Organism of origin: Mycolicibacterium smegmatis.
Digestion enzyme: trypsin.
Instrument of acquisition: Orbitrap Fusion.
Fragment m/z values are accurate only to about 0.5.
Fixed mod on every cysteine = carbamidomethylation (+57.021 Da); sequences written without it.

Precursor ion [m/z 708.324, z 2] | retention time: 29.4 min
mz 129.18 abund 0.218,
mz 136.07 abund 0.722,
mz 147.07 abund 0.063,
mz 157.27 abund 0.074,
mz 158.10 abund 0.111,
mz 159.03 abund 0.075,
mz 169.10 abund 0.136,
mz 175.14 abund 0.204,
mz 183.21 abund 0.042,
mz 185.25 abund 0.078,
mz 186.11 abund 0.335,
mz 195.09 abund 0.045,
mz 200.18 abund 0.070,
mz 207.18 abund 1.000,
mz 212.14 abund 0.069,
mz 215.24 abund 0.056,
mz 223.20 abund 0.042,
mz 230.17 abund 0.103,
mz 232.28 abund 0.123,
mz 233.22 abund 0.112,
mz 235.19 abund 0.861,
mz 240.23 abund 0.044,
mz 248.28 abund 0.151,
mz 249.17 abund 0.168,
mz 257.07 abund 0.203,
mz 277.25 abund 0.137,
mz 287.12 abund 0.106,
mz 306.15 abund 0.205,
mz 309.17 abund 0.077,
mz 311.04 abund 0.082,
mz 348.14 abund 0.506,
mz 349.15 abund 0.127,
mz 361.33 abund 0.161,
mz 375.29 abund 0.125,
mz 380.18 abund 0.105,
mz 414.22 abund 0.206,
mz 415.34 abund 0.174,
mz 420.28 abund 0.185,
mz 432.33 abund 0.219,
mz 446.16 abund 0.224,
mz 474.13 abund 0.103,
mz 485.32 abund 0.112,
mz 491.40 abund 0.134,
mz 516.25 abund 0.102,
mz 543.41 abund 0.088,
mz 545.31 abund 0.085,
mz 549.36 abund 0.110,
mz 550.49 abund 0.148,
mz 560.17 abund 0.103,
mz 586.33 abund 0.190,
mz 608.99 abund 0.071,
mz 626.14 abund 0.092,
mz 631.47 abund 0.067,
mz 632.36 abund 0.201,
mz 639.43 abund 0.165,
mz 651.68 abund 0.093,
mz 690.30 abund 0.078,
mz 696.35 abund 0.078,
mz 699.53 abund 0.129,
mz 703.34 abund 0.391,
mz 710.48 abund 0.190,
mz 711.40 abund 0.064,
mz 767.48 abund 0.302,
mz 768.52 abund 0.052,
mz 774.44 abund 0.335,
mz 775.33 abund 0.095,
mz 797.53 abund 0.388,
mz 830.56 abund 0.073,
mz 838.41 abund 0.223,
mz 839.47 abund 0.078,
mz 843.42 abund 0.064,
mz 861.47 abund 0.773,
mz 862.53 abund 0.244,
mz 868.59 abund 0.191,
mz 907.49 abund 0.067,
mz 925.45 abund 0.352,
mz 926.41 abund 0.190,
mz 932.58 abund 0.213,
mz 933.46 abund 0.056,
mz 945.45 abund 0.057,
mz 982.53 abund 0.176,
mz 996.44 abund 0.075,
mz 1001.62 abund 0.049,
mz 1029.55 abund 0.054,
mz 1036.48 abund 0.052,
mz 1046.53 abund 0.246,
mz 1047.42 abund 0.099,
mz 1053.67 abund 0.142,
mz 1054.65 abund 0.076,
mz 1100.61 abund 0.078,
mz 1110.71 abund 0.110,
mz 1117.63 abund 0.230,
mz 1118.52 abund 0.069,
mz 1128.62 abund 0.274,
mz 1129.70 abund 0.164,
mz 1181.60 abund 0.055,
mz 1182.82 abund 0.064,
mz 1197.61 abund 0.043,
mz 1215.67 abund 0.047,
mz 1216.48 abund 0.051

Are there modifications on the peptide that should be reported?
Yes: oxidation on M9 and oxidation on M12.

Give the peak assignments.
136.07	Y immonium
158.10	y1-NH3
175.14	y1
207.18	a2
235.19	b2
306.15	b3
420.28	b4
474.13	b5-NH3
549.36	y4
560.17	b6-H2O
632.36	b7-NH3
696.35	y5
699.53	p-H2O++
703.34	b8-NH3
767.48	y6
768.52	y6 M+1
838.41	y7
907.49	y8-H2O
925.45	y8
926.41	y8 M+1
996.44	y9
1181.60	y11

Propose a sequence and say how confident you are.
{"AYANASAAM(ox)NLM(ox)R": "high"}

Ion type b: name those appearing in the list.
b2, b3 and b4.

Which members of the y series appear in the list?
y1, y4, y5, y6, y7, y8, y9 and y11.

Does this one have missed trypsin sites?
It has none.

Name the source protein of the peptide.
Phospho-2-dehydro-3-deoxyheptonate aldolase AroG (aroG, A0R033), residues 172 to 184.